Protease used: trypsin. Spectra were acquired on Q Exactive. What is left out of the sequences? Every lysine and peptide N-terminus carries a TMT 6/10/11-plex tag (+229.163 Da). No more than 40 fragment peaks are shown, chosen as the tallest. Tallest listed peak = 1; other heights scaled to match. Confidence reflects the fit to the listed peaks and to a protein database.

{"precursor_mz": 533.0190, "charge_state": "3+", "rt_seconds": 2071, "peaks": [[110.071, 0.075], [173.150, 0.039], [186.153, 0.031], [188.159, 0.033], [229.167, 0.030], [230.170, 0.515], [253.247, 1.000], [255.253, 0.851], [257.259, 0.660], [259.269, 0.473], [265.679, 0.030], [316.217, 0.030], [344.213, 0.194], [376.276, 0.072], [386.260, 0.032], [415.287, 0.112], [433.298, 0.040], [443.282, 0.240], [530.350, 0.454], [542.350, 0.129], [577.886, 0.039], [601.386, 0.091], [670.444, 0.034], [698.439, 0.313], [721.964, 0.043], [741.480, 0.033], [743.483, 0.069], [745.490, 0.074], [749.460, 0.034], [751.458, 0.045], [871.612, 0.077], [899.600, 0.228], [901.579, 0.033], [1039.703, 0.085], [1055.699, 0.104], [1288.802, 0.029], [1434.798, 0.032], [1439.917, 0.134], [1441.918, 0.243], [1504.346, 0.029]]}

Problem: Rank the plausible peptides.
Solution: NVVKPAPGK
Est. probability: 99%

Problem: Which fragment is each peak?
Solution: [(376.276, "y1"), (433.298, "y2"), (530.350, "y3"), (265.679, "y3 2+"), (601.386, "y4"), (698.439, "y5"), (1055.699, "y6"), (577.886, "y7 2+"), (344.213, "b1"), (443.282, "b2"), (542.350, "b3"), (899.600, "b4"), (316.217, "a1"), (415.287, "a2"), (871.612, "a4"), (230.170, "whole tag")]

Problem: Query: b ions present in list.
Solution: b1, b2, b3 and b4.

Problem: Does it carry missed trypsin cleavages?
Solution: Missed sites: 0.

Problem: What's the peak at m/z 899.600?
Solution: For m/z 899.600, the assignment is b4: the first 4 residues (NVVK), charge 1+.

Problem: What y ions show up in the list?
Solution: y1, y2, y3, y4, y5, y6 and y7.